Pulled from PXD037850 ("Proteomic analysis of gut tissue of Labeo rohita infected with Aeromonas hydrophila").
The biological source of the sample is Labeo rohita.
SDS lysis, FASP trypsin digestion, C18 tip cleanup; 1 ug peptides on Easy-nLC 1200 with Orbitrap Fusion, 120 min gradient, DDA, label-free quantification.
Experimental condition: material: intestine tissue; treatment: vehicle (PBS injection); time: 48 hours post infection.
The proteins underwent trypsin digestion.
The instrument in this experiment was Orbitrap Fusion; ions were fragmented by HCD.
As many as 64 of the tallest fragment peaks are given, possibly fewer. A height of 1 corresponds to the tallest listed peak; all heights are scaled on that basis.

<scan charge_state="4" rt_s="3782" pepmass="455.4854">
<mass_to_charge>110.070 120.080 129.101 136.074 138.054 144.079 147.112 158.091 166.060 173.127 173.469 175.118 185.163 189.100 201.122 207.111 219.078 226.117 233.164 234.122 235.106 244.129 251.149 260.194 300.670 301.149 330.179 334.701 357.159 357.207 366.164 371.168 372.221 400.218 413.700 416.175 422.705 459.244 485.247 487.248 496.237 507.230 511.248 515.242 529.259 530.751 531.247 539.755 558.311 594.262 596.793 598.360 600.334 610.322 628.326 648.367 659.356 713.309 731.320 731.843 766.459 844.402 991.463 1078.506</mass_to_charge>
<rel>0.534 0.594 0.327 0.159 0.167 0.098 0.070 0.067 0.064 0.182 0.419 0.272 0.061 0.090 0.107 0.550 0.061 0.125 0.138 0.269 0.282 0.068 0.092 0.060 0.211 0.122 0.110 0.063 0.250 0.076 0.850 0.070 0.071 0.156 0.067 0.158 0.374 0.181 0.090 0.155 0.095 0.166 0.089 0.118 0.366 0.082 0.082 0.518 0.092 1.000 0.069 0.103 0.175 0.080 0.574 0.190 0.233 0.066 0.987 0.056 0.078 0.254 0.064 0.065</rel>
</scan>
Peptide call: LDKGDVISFIHSNSMR (secure, 99%)
Modifications: none
Molecular formula: C78H127N23O25S
Precursor mass error: +1.7 ppm
Explained intensity: 69%
Bonds covered: 10 of 15
From protein: Protein disulfide-isomerase (H4Q32_005533, A0ABQ8N100)
Measured neutral mass: 1817.912 Da
Stretches of unproven order: L1-K3, G4-D5, N13-M15
Peak identities:
y_5	594.262
y_6	731.320
y_6++	366.164
immonium F	120.080
b_6	628.326
int(SF-CO)	207.111
immonium H	110.070
y_9++	539.755
y_7++	422.705
b_5	529.259
int(SF)	235.106
y_1	175.118
y_7	844.402
y_6-H2O++	357.159
a_6	600.334
y_4	507.230
int(DKGD)	416.175
int(KGDV)	400.218
int(DKG)	301.149
a_2	201.122
y_8++	496.237
int(IH)	251.149
int(SFIH)	485.247
b_5-H2O	511.248
y_9-H2O++	530.751
y_9-NH3++	531.247
b_3	357.207
int(DK)	244.129
y_7-H2O++	413.700
y_1-NH3	158.091
y_6-H2O	713.309
y_9	1078.506
y_8	991.463
int(SM)	219.078